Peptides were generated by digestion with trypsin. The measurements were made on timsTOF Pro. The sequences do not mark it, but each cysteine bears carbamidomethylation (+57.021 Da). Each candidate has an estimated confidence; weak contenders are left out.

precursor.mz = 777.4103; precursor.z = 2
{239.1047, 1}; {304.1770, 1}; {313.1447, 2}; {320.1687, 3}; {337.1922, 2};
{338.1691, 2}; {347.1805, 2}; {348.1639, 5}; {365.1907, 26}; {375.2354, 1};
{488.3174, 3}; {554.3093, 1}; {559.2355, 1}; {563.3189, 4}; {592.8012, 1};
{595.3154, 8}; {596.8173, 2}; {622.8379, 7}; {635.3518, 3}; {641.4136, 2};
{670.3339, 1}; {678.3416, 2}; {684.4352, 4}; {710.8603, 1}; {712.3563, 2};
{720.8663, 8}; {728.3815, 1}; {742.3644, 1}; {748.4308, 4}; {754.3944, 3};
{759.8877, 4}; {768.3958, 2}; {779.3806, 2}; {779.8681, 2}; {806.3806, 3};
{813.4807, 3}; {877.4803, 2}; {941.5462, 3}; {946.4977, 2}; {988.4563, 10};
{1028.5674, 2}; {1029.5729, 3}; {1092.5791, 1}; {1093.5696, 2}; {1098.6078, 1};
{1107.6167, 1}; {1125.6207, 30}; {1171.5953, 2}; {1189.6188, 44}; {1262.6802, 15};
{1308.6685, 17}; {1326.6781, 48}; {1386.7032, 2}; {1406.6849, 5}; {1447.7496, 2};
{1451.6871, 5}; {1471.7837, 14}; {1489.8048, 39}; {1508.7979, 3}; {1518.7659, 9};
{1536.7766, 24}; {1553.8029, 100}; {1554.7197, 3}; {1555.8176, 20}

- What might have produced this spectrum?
  LNHPSQELM(+15.99)LSLR
P(correct): 99%

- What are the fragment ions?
  a3 at 337.1922, b3-H2O at 347.1805, b3-NH3 at 348.1639, b3 at 365.1907, y3 at 375.2354, y4 at 488.3174, y10-CH4SO(2+) at 563.3189, y10(2+) at 595.3154, y5 at 635.3518, y6-CH4SO at 684.4352, y12-NH3(2+) at 712.3563, y12(2+) at 720.8663, y6 at 748.4308, prec-H2O(2+) at 768.3958, b7 at 806.3806, y7-CH4SO at 813.4807, y7 at 877.4803, y9-CH4SO at 1028.5674, y9-CH4SO+i at 1029.5729, y9 at 1092.5791, y10-CH4SO at 1125.6207, y10-H2O at 1171.5953, y10 at 1189.6188, y11-CH4SO at 1262.6802, y11-H2O at 1308.6685, y11 at 1326.6781, prec at 1553.8029